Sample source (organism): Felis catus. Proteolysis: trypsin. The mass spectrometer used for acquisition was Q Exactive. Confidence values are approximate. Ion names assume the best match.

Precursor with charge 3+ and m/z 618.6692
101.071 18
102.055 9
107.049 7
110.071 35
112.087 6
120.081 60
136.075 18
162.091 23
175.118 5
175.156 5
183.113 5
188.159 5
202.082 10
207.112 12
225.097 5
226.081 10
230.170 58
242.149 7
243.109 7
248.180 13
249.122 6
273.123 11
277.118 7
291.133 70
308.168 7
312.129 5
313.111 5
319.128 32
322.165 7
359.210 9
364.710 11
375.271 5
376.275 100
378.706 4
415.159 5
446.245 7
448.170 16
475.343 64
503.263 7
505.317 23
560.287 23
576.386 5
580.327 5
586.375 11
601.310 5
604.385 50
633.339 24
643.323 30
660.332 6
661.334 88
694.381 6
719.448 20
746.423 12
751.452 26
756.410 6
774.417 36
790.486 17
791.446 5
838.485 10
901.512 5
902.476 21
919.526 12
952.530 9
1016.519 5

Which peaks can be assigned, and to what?
376.275	y1
475.343	y2
604.385	y3
751.452	y4
838.485	y5
952.530	y6
359.210	b1
446.245	b2
503.263	b3
560.287	b4
661.334	b5
774.417	b6
902.476	b7
1016.519	b8
586.375	y3-18
643.323	b5-18
756.410	b6-18
633.339	a5
746.423	a6
202.082	internal NS
242.149	internal LQ
243.109	internal QN
249.122	internal FE-28
277.118	internal FE
101.071	immonium Q
102.055	immonium E
120.081	immonium F
230.170	tag ion

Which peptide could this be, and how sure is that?
(+229.16)-ESGGTLQNSFEVK(+229.16) (99%)

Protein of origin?
Pregnancy zone protein-like (PZP, A0ABI7YCX2), residues 207 to 219.

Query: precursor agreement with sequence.
The m/z calculates to 618.6718, so the error is -4.2 ppm.

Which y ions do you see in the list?
y1, y2, y3, y4, y5 and y6.